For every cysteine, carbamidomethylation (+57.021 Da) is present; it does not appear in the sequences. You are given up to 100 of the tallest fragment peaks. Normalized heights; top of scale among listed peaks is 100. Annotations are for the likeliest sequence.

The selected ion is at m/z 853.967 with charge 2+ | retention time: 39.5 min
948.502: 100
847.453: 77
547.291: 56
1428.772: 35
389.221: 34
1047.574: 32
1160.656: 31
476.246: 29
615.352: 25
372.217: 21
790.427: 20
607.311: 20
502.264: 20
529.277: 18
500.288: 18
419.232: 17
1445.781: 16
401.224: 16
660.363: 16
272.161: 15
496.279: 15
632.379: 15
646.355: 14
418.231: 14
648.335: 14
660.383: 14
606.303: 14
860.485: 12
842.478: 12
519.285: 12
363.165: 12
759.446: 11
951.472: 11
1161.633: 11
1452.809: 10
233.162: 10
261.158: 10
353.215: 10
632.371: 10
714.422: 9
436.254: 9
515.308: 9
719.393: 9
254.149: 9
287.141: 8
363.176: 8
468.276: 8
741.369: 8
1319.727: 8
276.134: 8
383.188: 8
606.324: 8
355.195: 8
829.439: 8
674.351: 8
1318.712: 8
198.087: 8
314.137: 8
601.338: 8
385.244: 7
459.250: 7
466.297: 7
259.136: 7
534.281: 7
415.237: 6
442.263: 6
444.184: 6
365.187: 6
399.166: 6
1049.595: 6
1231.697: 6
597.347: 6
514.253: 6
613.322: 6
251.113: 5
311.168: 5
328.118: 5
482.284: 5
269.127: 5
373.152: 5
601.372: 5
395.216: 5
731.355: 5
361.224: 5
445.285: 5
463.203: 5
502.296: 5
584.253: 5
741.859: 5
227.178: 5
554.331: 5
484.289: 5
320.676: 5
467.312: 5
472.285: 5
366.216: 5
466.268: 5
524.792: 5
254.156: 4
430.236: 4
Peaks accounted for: 418.231 [y4], 519.285 [y5], 606.303 [y6], 719.393 [y7], 790.427 [y8], 847.453 [y9], 948.502 [y10], 1047.574 [y11], 1160.656 [y12], 1231.697 [y13], 1318.712 [y14], 261.158 [b2], 389.221 [b3], 476.246 [b4], 547.291 [b5], 660.363 [b6], 759.446 [b7], 860.485 [b8], 272.161 [y3-NH3], 829.439 [y9-H2O], 1428.772 [y15-H2O], 529.277 [b5-H2O], 842.478 [b8-H2O], 233.162 [a2], 361.224 [a3], 632.379 [a6], 276.134 [internal-FQ], 363.165 [internal-FQS], 385.244 [internal-ALVT]
Peptide matches:
1) LFQSALVTGALSTEAAK: confident, 99%
Elemental formula: C76H127N19O25
Monoisotopic mass: 1705.9251 Da
Bonds covered: 12 of 16
Protein: Histidine ammonia-lyase (hutH, B8H2S1)
Residues: 218-234
Measured neutral mass: 1705.919 Da
Stretches of unproven order: L1-F2, E14-K17

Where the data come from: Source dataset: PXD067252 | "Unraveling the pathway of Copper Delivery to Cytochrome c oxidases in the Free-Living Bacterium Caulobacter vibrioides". The sample was obtained from Caulobacter vibrioides NA1000. Experimental condition: strain: NA1000; material: whole cells. Proteins were cut into peptides with trypsin. Source instrument: timsTOF Pro.